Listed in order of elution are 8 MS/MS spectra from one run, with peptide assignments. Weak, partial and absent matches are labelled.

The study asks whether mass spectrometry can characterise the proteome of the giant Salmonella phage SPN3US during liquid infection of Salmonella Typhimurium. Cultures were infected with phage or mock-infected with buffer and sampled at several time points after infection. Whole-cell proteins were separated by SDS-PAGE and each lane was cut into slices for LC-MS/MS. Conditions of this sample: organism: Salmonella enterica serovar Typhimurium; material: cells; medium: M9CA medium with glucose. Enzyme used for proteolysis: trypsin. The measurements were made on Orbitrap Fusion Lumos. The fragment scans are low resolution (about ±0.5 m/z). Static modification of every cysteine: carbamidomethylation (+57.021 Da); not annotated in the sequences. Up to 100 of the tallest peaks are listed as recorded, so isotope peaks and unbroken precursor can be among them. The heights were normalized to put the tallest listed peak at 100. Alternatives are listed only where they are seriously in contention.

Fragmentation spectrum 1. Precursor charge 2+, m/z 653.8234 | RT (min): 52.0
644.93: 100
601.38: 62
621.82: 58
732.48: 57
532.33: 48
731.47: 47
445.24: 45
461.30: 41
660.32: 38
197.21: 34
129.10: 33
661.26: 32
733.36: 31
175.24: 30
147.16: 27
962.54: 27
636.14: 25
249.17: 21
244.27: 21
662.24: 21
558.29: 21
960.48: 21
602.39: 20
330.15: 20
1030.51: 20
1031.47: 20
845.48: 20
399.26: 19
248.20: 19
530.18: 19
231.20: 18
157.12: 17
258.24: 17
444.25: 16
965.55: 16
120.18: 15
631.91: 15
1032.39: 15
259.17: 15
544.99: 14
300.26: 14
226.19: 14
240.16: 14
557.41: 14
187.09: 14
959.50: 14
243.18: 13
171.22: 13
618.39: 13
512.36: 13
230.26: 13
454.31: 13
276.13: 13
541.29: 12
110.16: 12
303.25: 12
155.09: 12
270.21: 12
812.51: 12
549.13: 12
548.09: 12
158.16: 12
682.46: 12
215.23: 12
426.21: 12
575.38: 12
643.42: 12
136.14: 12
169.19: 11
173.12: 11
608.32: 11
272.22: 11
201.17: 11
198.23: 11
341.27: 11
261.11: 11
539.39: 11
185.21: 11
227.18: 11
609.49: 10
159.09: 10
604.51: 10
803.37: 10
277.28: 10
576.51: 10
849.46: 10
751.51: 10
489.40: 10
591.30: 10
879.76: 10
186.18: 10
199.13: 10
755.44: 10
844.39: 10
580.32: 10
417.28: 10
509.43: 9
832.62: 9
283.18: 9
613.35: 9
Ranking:
1) QFADLAQ[Deamidated]AGTQR (prob. 0.90)
Mods: deamidation on Q7
Bond coverage: 8 of 11
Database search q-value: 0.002
Order not shown by the fragments: Q1-F2, A6-Q7, G9-T10
What each peak is: 120.18 = imm F | 157.12 = y1-H2O+ | 175.24 = y1+ | 248.20 = a2+ | 258.24 = b2-H2O+ | 276.13 = b2+ | 303.25 = y2+ | 330.15 = b3-NH3+ | 444.25 = b4-H2O+ or y4-NH3+ | 445.24 = b4-NH3+ | 461.30 = y4+ | 532.33 = y5+ | 557.41 = b5-H2O+ | 558.29 = b5-NH3+ | 575.38 = b5+ | 644.93 = precursor-H2O++ | 732.48 = y7+ | 733.36 = y7+ isotope | 845.48 = y8+ | 960.48 = y9+ | 1031.47 = y10+ | 1032.39 = y10+ isotope

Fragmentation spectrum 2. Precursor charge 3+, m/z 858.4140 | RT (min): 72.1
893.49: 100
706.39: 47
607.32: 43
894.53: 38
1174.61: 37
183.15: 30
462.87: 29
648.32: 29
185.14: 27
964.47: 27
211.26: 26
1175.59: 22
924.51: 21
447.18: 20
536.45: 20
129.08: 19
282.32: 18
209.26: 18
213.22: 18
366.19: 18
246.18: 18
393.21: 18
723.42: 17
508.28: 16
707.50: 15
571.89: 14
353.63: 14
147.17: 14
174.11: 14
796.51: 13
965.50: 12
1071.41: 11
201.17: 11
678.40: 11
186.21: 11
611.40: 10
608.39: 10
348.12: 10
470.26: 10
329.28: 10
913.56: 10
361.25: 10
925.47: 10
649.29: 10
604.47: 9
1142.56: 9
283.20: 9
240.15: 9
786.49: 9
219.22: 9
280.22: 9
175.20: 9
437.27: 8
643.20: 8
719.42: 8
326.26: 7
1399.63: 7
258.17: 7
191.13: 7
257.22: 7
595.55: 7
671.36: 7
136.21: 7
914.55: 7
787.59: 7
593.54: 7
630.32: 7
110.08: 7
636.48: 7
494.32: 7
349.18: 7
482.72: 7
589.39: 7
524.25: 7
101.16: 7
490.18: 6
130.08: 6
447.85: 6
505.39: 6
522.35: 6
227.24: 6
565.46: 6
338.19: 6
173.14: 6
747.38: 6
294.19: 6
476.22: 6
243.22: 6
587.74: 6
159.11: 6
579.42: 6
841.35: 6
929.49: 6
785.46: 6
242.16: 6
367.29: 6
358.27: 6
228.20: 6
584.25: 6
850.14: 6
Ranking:
1) HAAIDVVW[Dioxidation]M[Oxidation]AEQPLAPGQSYDVK (prob. 0.90)
Mods: dioxidation on W8 and oxidation on M9
Bond coverage: 17 of 22
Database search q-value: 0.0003
Order not shown by the fragments: H1-A3, P13-L14, P16-Q18
What each peak is: 129.08 = y1-H2O+ | 136.21 = imm Y | 147.17 = y1+ | 191.13 = b2-H2O+ | 246.18 = y2+ | 280.22 = b3+ | 353.63 = b7++ | 361.25 = y3+ | 393.21 = b4+ | 447.18 = y8++ | 462.87 = b8++ | 482.72 = y9++ | 490.18 = b5-H2O+ | 508.28 = b5+ | 524.25 = y4+ | 536.45 = b9++ | 571.89 = b10++ | 587.74 = y11++ | 589.39 = b6-H2O+ | 607.32 = b6+ | 608.39 = b6+ isotope | 611.40 = y5+ | 636.48 = b11++ | 678.40 = a7+ | 706.39 = b7+ | 707.50 = b7+ isotope | 796.51 = y7+ or b14-H2O++ | 893.49 = y8+ | 894.53 = y8+ isotope | 924.51 = b8+ | 925.47 = b8+ isotope | 964.47 = y9+ | 965.50 = y9+ isotope | 1071.41 = b9+ | 1142.56 = b10+ | 1174.61 = y11+ | 1175.59 = y11+ isotope | 1399.63 = b12+

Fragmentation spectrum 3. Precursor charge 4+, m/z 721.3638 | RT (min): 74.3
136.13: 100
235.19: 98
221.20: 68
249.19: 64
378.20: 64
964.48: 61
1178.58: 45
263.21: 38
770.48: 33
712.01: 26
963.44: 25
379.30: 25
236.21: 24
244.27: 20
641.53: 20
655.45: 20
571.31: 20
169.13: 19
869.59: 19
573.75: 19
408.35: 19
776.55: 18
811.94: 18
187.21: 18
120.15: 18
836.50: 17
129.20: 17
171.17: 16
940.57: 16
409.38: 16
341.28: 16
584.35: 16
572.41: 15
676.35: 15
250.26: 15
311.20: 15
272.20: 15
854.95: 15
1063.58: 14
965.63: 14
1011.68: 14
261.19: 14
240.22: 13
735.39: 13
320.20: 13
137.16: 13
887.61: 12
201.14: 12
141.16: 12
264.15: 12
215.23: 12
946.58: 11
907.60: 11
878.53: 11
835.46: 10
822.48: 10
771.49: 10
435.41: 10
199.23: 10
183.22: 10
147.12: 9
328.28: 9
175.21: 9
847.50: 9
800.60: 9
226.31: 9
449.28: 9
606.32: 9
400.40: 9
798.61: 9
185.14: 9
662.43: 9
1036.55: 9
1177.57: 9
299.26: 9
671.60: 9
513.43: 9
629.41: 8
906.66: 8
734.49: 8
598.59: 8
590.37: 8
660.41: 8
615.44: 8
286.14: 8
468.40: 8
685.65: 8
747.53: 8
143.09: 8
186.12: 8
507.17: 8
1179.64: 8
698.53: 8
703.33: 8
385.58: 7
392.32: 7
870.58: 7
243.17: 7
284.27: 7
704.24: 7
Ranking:
1) TFAPAAIDERPEDEGAAEAAVDAALRPK at M+1 (prob. 0.99)
Mods: none
Bond coverage: 13 of 27
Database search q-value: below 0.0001
Order not shown by the fragments: T1-F2, P4-G15, A16-E18
What each peak is: 120.15 = imm F | 129.20 = y1-H2O+ | 147.12 = y1+ | 221.20 = a2+ | 244.27 = y2+ | 249.19 = b2+ | 320.20 = b3+ | 400.40 = y3+ | 513.43 = y4+ | 584.35 = y5+ | 655.45 = y6+ | 770.48 = y7+ | 771.49 = y7+ isotope | 800.60 = b15++ | 869.59 = y8+ | 870.58 = y8+ isotope | 940.57 = y9+ | 1011.68 = y10+

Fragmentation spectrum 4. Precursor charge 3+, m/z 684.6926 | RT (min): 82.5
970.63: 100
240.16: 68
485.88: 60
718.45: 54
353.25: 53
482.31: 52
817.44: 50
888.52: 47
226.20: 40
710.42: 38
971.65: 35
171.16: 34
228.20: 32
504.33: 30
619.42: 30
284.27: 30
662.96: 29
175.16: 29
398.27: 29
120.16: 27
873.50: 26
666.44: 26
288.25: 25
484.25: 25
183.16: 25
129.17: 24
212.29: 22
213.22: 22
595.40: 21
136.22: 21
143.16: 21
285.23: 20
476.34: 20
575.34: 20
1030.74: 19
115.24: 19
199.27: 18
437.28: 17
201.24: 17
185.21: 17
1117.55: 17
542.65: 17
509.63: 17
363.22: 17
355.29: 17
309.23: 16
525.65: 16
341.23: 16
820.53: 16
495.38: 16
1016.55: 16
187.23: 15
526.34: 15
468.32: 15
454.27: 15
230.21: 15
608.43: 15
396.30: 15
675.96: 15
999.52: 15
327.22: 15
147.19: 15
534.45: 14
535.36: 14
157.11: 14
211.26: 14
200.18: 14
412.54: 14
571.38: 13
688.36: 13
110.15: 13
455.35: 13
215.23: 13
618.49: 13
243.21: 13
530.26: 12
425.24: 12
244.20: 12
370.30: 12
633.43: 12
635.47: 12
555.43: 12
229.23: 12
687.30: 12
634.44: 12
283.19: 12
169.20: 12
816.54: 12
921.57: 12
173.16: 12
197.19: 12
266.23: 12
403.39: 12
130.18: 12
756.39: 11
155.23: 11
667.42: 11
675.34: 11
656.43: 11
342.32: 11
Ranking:
1) [Delta:H(2)C(2)]-VNIEIDPQTQAVVDTVER (prob. 0.90)
Mods: an acetaldehyde adduct on the N-terminus
Bond coverage: 14 of 17
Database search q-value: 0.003
Order not shown by the fragments: V1-N2, P7-Q8, V16-E17
What each peak is: 157.11 = y1-H2O+ | 175.16 = y1+ | 240.16 = b2+ | 353.25 = b3+ | 403.39 = y3+ | 454.27 = a4+ | 482.31 = b4+ | 504.33 = y4+ | 595.40 = b5+ | 618.49 = b11++ | 619.42 = y5+ | 710.42 = b6+ | 718.45 = y6+ | 817.44 = y7+ | 888.52 = y8+ | 1016.55 = y9+ | 1117.55 = y10+

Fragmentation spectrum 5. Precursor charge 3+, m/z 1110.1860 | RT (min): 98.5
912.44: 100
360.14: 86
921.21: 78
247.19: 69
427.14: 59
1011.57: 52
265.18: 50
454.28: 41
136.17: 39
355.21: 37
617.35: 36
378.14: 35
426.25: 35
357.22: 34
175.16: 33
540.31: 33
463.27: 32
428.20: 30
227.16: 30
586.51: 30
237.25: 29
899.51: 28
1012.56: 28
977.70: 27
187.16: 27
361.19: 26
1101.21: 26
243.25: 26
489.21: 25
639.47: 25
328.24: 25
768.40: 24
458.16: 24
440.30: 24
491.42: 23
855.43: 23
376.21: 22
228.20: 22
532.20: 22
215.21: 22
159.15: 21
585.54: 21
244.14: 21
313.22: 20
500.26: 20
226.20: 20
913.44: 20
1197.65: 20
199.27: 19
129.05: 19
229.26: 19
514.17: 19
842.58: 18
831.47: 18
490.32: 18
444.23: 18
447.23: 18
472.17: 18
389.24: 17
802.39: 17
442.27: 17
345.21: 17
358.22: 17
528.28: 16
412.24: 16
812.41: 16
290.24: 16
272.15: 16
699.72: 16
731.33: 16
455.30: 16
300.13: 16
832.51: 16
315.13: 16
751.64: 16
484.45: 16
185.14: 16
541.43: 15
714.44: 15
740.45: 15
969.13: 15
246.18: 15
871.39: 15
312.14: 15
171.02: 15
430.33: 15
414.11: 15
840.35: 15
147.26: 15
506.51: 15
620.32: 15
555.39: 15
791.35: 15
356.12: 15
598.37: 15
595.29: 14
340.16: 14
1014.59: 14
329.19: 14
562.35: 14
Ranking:
1) YTILEN[Deamidated]GSFTSCLPGSDTWSVVGSEVIHDR at M+1 (prob. 0.90)
Mods: deamidation on N6
Bond coverage: 16 of 29
Order not shown by the fragments: Y1-T2, L4-E5, N6-T10, S11-C12, P14-W19, S20-V21
What each peak is: 136.17 = imm Y | 159.15 = imm W | 175.16 = y1+ | 265.18 = b2+ | 272.15 = y2-H2O+ | 290.24 = y2+ | 378.14 = b3+ | 427.14 = y3+ | 463.27 = a4+ | 540.31 = y4+ | 541.43 = y4+ isotope | 620.32 = b5+ | 639.47 = y5+ | 768.40 = y6+ | 855.43 = y7+ | 912.44 = y8+ | 913.44 = y8+ isotope | 921.21 = y17++ | 977.70 = y18++ | 1011.57 = y9+ | 1012.56 = y9+ isotope | 1101.21 = y20++ | 1197.65 = y11+

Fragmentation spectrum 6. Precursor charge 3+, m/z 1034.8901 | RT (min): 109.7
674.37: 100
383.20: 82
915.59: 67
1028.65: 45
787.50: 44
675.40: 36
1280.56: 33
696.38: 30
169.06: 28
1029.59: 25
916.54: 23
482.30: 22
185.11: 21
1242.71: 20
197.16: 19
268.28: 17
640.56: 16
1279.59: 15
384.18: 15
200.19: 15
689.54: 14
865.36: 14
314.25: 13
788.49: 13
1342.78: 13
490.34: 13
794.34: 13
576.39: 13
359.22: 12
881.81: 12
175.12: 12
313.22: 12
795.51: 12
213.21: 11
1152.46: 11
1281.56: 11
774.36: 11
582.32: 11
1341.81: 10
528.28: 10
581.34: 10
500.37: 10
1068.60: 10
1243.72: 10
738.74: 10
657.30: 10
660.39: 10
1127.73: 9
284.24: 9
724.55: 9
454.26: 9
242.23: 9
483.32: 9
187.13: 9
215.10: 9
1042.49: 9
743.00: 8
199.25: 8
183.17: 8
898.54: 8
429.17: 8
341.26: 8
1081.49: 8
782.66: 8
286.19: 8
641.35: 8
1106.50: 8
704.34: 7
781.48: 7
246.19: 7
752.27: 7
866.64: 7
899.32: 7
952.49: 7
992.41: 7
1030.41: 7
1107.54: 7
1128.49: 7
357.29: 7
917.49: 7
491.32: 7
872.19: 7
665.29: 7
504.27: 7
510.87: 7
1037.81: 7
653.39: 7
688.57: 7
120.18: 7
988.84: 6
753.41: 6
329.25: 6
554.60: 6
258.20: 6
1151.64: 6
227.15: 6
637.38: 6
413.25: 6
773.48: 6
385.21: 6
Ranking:
1) VITDVHEASQAQPVADVVDVIQLPAFLAR at M+1 (prob. 0.40)
2) VITDVHEASQ[Deamidated]AQPVADVVDVIQLPAFLAR (prob. 0.30)
3) VITDVHEASQAQ[Deamidated]PVADVVDVIQLPAFLAR (prob. 0.15)
What each peak is (best match): 120.18 = imm F | 175.12 = y1+ | 185.11 = a2+ | 213.21 = b2+ | 246.19 = y2+ | 286.19 = a3+ | 314.25 = b3+ | 341.26 = y3-H2O+ | 359.22 = y3+ | 429.17 = b4+ | 528.28 = b5+ | 576.39 = b11++ | 637.38 = a6+ | 640.56 = b12++ | 665.29 = b6+ | 674.37 = y6+ | 675.40 = y6+ isotope | 774.36 = b15++ | 787.50 = y7+ | 788.49 = y7+ isotope | 794.34 = b7+ | 865.36 = b8+ | 898.54 = y8-NH3+ | 915.59 = y8+ | 916.54 = y8+ isotope | 952.49 = b9+ | 1028.65 = y9+ | 1029.59 = y9+ isotope | 1127.73 = y10+ | 1151.64 = b11+ | 1242.71 = y11+ | 1243.72 = y11+ isotope | 1279.59 = b12+ | 1341.81 = y12+

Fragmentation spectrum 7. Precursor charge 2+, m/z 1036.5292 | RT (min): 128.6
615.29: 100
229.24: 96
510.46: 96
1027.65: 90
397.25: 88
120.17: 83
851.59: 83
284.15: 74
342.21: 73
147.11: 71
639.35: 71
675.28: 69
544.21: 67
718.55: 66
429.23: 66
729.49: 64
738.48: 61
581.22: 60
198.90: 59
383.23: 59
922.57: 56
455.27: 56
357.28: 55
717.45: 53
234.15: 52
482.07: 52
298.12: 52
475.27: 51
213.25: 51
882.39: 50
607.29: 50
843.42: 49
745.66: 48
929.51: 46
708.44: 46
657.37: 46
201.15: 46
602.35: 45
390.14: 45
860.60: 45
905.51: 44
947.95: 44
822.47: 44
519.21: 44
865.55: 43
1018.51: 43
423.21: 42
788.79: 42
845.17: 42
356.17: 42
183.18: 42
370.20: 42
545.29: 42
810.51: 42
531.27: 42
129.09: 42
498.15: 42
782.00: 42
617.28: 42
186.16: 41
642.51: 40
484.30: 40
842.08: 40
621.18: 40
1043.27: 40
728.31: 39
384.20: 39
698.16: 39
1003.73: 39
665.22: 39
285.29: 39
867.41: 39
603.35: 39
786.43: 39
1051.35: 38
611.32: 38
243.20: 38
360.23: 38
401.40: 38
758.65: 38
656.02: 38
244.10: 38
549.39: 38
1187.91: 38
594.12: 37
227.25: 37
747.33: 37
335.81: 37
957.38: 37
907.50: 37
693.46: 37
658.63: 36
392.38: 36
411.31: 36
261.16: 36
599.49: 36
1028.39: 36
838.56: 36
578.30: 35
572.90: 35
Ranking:
1) [Delta:H(2)C(2)]-SDLSADINEHLIVELYSK (prob. 0.90)
Mods: an acetaldehyde adduct on the N-terminus
Bond coverage: 11 of 17
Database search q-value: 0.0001
Order not shown by the fragments: S1-L3, A5-D6, N8-L11
What each peak is: 129.09 = y1-H2O+ | 147.11 = y1+ | 201.15 = a2+ | 234.15 = y2+ | 342.21 = b3+ | 397.25 = y3+ | 429.23 = b4+ | 510.46 = y4+ | 615.29 = b6+ | 639.35 = y5+ | 728.31 = b7+ | 738.48 = y6+ | 851.59 = y7+ | 1027.65 = precursor-H2O++

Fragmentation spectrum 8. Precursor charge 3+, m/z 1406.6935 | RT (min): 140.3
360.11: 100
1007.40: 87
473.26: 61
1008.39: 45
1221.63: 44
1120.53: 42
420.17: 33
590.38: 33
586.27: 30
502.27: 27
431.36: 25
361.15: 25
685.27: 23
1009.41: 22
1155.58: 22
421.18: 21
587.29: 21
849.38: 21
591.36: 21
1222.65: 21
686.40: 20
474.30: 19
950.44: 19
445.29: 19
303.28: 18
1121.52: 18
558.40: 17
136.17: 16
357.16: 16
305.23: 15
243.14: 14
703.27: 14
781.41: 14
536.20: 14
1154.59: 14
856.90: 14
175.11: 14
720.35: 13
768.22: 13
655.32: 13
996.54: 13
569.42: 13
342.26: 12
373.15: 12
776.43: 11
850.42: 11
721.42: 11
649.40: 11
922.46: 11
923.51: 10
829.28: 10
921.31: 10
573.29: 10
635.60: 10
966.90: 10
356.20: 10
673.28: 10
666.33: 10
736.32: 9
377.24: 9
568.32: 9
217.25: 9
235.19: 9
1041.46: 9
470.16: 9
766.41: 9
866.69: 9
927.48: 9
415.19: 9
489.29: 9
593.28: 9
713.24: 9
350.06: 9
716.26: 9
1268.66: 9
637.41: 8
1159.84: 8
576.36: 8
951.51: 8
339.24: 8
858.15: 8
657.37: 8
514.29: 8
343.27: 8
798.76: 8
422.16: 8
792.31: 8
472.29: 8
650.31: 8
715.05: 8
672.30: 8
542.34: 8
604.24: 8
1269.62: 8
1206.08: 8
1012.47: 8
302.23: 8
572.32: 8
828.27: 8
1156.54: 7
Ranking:
1) YADADLNDVTLHSEVSLPFDLLVNQNLTLGTEW[Dioxidation]AQQR (prob. 0.90)
Mods: dioxidation on W33
Bond coverage: 14 of 36
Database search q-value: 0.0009
Order not shown by the fragments: Y1-A2, A4-D5, L6-L17, P18-L27
What each peak is: 175.11 = y1+ | 235.19 = b2+ | 303.28 = y2+ | 350.06 = b3+ | 431.36 = y3+ | 502.27 = y4+ | 536.20 = b5+ | 703.27 = y5-NH3+ | 720.35 = y5+ | 849.38 = y6+ | 850.42 = y6+ isotope | 922.46 = b17++ | 950.44 = y7+ | 951.51 = y7+ isotope | 1007.40 = y8+ | 1008.39 = y8+ isotope | 1120.53 = y9+ | 1121.52 = y9+ isotope | 1206.08 = b22-H2O++ | 1221.63 = y10+ | 1222.65 = y10+ isotope